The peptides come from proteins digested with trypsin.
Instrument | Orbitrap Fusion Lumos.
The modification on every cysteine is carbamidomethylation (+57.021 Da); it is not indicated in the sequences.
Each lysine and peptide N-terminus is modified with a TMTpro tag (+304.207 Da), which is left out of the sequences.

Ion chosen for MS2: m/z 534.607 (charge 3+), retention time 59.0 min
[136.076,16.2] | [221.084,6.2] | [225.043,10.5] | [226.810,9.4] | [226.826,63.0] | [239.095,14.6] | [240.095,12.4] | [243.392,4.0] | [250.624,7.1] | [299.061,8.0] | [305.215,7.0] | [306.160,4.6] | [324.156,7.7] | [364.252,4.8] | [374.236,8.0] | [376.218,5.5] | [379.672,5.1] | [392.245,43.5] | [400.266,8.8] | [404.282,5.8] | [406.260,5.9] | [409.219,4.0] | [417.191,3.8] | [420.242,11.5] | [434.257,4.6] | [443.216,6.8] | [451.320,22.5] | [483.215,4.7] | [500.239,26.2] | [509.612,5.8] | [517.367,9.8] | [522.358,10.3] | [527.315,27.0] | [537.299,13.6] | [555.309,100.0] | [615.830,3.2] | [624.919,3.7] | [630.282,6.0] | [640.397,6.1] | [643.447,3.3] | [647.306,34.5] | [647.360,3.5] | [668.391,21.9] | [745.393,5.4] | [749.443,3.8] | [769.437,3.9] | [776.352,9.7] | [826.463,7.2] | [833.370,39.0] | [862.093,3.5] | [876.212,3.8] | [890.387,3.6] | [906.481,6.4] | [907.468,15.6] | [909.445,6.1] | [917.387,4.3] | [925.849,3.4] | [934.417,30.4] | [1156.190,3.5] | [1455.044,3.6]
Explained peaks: 306.16 [y2 +MR]; 443.22 [y3 +H]; 500.24 [y4 +G]; 250.62 [y4++]; 647.31 [y5 +F]; 324.16 [y5++]; 776.35 [y6 +E]; 833.37 [y7 +G]; 417.19 [y7++]; 934.42 [y8 +T]; 392.25 [b1 +S]; 555.31 [b2 +Y]; 668.39 [b3 +I]; 769.44 [b4 +T]; 826.46 [b5 +G]; 483.22 [y4-NH3]; 630.28 [y5-NH3]; 379.67 [y6-H2O++]; 917.39 [y8-NH3]; 537.30 [b2-H2O]; 364.25 [a1]; 527.32 [a2]; 640.40 [a3]; 136.08 [immonium Y]; 305.22 [cleaved tag]
Peptide call: SYITGEFGHMR 99%
Calculated mass: 1600.7993 Da
Backbone bonds with an ion: 9 of 10
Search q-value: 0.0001
Measured neutral mass: 1600.799 Da
Order not shown by the fragments: M10-R11